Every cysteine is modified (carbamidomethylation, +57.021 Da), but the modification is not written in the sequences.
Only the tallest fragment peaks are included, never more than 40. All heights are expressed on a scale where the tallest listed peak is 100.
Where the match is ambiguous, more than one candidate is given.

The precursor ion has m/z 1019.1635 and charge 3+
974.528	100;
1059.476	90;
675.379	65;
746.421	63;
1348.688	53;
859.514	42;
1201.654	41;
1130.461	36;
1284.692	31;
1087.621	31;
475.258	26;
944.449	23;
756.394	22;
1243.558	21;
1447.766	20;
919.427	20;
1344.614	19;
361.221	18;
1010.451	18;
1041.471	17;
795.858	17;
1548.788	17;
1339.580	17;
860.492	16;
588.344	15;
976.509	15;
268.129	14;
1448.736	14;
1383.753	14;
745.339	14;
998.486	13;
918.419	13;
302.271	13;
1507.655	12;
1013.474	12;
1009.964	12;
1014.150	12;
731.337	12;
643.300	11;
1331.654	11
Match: AEAGAKDLGMDPSTYTVM[Oxidation]NLDLASLNSVR
Estimated confidence: confident
Mods: oxidation on M18
Formula: C128H211N35O47S2
Monoisotopic mass: 3054.4638 Da
Explained intensity: 78%
Cleavages seen: 18 of 28
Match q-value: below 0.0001
From protein: protochlorophyllide reductase (POR, D8LBZ8)
Species: Ectocarpus siliculosus
Precursor neutral mass: 3054.469 Da
Order taken from the database: A1-D7, G9-M10, P12-S13, S27-R29
Labelled peaks: 361.22 y(3), 475.26 y(4), 588.34 y(5), 643.30 b(7), 675.38 y(6), 745.34 b(15)-H2O^2+, 746.42 y(7), 756.39 b(8), 795.86 b(16)-H2O^2+, 859.51 y(8), 944.45 b(10), 974.53 y(9), 1013.47 parent-NH3^3+, 1041.47 b(20)^2+, 1059.48 b(11), 1087.62 y(10), 1201.65 y(11), 1243.56 b(13), 1284.69 y(12)-CH4SO, 1331.65 y(12)-NH3, 1344.61 b(14), 1348.69 y(12), 1383.75 y(13)-CH4SO, 1447.77 y(13), 1507.66 b(15), 1548.79 y(14)

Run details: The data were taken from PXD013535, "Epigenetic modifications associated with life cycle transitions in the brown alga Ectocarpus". Biological source: Ectocarpus siliculosus. Sample details: strain: Ec32; material: histones from isolated nuclei; extract: acid-extracted histones, SDS-PAGE gel band, protease digest. The proteins underwent trypsin digestion. Instrument = Q Exactive HF-X; fragmentation = HCD.